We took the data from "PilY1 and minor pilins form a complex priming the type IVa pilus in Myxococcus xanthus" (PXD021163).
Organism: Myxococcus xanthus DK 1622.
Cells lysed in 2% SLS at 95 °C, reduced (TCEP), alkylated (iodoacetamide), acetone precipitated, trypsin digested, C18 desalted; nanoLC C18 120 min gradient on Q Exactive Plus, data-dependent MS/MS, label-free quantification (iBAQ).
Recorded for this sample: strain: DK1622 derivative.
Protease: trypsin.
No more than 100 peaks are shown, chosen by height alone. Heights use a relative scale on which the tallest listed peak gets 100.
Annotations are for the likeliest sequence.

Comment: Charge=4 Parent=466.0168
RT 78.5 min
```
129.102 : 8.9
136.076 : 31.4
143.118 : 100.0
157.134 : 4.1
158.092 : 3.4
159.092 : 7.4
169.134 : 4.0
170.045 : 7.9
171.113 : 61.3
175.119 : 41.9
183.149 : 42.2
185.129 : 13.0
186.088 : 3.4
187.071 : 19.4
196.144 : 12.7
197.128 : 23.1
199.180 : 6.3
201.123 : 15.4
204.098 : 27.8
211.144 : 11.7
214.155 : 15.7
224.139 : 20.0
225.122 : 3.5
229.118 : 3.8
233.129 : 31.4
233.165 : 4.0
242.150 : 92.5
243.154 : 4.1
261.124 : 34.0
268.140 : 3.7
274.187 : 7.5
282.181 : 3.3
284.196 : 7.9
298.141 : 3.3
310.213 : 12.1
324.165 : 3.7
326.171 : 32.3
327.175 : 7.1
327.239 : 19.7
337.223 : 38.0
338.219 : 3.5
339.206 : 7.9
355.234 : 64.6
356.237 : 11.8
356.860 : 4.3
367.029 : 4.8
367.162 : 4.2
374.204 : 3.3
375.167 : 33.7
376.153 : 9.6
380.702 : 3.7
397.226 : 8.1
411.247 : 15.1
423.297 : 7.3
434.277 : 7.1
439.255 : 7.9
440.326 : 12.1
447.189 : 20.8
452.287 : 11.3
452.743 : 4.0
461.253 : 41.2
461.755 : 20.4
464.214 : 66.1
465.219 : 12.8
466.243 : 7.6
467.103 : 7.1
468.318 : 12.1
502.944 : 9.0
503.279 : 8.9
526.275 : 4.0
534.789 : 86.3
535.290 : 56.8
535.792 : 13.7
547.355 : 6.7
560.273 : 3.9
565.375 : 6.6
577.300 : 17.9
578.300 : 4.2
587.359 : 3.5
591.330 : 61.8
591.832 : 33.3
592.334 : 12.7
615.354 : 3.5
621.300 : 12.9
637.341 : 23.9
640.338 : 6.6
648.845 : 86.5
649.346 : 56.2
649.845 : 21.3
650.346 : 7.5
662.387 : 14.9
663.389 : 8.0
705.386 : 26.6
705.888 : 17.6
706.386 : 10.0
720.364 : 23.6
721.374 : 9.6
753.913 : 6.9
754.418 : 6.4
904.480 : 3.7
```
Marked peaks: [(175.119, "y1 +R"), (274.187, "y2 +V"), (411.247, "y3 +H"), (637.341, "y5 +PE"), (397.226, "y6++ +R"), (461.253, "y7++ +Q"), (534.789, "y8++ +F"), (356.860, "y8+++"), (591.330, "y9++ +L"), (648.845, "y10++ +D"), (705.386, "y11++ +L"), (753.913, "y12++ +P"), (502.944, "y12+++"), (242.150, "b2 +QL"), (355.234, "b3 +L"), (452.287, "b4 +P"), (565.375, "b5 +L"), (158.092, "y1-NH3"), (904.480, "y7-NH3"), (452.743, "y7-NH3++"), (526.275, "y8-NH3++"), (224.139, "b2-H2O"), (225.122, "b2-NH3"), (337.223, "b3-H2O"), (434.277, "b4-H2O"), (547.355, "b5-H2O"), (662.387, "b6-H2O"), (214.155, "a2"), (327.239, "a3"), (183.149, "LP-CO internal"), (201.123, "LD-CO internal"), (211.144, "LP internal"), (229.118, "LD internal"), (326.171, "PLD internal"), (439.255, "LPLD internal"), (243.154, "b2 isotope"), (327.175, "PLD internal isotope"), (356.237, "b3 isotope"), (461.755, "y7++ isotope"), (503.279, "y12+++ isotope"), (535.290, "y8++ isotope"), (535.792, "y8++ 2nd isotope"), (591.832, "y9++ isotope"), (592.334, "y9++ 2nd isotope"), (649.346, "y10++ isotope"), (649.845, "y10++ 2nd isotope"), (650.346, "y10++ 3rd isotope"), (663.389, "b6-H2O isotope"), (705.888, "y11++ isotope"), (706.386, "y11++ 2nd isotope"), (754.418, "y12++ isotope")]
ID: QLLPLDLFQRPEHVR (99%)
Modifications: none
Calculated mass: 1860.0370 Da
Intensity explained: 61%
Bonds covered: 12 of 14
Measured neutral mass: 1860.038 Da